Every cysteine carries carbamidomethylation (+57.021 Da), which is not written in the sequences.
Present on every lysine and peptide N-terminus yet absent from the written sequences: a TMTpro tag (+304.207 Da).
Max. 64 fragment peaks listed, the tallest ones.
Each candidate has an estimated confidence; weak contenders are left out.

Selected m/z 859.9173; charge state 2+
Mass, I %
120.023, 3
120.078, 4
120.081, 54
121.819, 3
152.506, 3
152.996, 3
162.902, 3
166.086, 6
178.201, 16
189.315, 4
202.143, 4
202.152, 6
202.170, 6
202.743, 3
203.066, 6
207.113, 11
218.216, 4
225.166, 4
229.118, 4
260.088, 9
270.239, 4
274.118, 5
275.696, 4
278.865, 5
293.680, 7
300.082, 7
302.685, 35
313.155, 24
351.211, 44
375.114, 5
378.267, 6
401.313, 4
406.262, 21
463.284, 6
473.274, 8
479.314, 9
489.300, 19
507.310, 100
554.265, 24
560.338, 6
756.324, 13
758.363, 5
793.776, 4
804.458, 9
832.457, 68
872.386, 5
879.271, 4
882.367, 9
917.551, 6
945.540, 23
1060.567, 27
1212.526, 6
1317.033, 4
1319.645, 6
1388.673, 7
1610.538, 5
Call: TTPPMLDSDGSFF, 0.99
Mods: only the fixed ones
Monoisotopic mass: 1717.8194 Da
Share of listed intensity explained: 63%
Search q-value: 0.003
Precursor neutral mass: 1717.820 Da
Peptide ends: one end was not made by the enzyme
Labelled peaks: 166.09 -> y1; 313.16 -> y2; 1212.53 -> y11; 406.26 -> b1; 507.31 -> b2; 832.46 -> b5; 945.54 -> b6; 1060.57 -> b7; 1319.65 -> b10; 489.30 -> b2-H2O; 1388.67 -> b11-H2O; 378.27 -> a1; 479.31 -> a2; 804.46 -> a5; 917.55 -> a6; 203.07 -> DS internal; 229.12 -> LD internal; 260.09 -> SDG internal; 375.11 -> DSDG internal; 554.27 -> PPMLD internal; 120.08 -> Imm-F

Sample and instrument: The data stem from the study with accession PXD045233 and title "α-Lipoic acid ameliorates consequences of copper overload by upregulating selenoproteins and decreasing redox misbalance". Sampled organism(s): Mus musculus. The study tests whether alpha-lipoic acid (LA) mitigates copper overload in mouse 3T3-L1 preadipocytes lacking the copper transporter Atp7a, comparing it with the copper chelator bathocuproinedisulfonate (BCS). Wild type and Atp7a knockout cells were treated with or without LA or BCS for 10 days, and their proteomes were compared by TMT-labelled and DIA proteomics. Conditions of this sample: strain: 3T3-L1; material: preadipocytes; method: TMTpro labelling, no fractionation. Digestion: trypsin. Fragmentation technique: HCD.